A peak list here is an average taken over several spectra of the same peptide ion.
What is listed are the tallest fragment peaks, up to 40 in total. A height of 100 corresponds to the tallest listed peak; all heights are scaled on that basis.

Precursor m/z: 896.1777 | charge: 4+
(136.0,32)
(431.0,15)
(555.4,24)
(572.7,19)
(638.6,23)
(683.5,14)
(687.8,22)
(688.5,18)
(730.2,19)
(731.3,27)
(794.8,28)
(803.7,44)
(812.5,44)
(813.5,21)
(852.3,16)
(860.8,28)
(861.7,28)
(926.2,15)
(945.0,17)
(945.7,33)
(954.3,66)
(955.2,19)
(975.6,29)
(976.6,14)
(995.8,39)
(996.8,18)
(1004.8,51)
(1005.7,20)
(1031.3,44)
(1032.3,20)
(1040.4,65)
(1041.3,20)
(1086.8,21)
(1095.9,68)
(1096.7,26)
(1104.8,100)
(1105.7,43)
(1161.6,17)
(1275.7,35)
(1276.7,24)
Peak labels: y6^2 (431.0); y12^2 (730.2); y13^2 +F (803.7); y16^2 +GED (954.3); y17^2 +T (1004.8); y18^2 +A (1040.4); y19^2 +E (1104.8); b5 (555.4); b6 +Q (683.5); b7 +E (812.5); b10 +YEG (1161.6); b11 +N (1275.7); b11^2 (638.6); y18-H2O^2 (1031.3); b12^2 or y18-H2O^3 (687.8); y7 or b8 (975.6); Imm-Y (136.0); b7 isotope (813.5); b11 isotope (1276.7)
ID: IRGLDQEYEGNVEATGEDFSVEPADERRPFR - confident
Calculated mass: 3580.6819 Da

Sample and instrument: The origin of the sample is Zea mays. Dissociation method: HCD. Fragment m/z values are accurate only to about 0.5.